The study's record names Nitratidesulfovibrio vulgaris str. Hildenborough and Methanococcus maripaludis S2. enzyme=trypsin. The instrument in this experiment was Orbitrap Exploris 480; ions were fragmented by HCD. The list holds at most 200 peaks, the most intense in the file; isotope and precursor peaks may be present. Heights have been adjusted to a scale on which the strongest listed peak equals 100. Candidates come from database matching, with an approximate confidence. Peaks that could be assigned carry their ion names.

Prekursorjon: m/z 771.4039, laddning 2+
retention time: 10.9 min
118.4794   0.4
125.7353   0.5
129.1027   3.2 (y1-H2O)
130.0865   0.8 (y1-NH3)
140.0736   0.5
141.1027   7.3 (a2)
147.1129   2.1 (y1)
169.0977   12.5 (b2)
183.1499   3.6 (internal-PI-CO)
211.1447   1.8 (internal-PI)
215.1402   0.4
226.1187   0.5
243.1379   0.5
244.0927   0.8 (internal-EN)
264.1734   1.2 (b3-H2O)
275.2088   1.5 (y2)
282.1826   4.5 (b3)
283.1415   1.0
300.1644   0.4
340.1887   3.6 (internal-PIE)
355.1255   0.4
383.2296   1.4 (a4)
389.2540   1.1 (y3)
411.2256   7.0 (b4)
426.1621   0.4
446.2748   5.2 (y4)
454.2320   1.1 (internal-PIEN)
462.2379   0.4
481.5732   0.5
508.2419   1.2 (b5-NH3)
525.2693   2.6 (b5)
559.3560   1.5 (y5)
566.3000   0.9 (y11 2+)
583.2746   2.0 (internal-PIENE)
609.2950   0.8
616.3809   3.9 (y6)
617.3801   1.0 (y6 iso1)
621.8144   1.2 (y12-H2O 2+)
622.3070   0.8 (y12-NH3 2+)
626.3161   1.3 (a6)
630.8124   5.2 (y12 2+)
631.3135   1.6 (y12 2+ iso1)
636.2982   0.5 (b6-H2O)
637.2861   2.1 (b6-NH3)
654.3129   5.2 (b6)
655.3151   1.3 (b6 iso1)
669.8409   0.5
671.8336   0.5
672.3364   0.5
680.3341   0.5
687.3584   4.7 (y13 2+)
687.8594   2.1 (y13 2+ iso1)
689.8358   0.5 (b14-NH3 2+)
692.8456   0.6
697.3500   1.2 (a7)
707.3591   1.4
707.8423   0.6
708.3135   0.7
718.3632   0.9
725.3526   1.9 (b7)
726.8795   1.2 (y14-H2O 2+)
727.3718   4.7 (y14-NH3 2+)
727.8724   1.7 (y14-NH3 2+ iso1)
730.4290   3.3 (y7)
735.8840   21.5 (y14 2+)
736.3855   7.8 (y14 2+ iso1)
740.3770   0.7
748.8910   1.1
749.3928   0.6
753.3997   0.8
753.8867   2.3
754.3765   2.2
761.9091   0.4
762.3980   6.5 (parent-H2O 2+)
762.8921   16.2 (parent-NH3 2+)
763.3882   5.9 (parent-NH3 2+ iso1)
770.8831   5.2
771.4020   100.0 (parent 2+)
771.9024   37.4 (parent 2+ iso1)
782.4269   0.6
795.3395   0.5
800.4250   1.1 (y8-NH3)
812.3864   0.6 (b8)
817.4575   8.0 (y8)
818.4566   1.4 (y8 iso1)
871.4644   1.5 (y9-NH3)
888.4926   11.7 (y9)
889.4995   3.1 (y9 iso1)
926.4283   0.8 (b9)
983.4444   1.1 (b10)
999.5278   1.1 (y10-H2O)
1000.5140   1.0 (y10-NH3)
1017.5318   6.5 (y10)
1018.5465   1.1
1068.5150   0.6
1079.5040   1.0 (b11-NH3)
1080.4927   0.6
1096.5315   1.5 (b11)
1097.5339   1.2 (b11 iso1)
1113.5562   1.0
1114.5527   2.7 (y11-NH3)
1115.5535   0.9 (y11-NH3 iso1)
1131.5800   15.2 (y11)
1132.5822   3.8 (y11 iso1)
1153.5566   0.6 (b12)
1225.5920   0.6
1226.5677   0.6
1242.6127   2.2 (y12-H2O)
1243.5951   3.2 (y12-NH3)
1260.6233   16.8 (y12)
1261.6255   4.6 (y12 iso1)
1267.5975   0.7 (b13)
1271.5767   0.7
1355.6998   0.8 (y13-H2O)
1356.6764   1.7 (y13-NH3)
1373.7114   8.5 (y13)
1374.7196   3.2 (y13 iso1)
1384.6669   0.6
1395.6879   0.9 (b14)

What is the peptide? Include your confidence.
- APIENEASNGLGNKK, near certain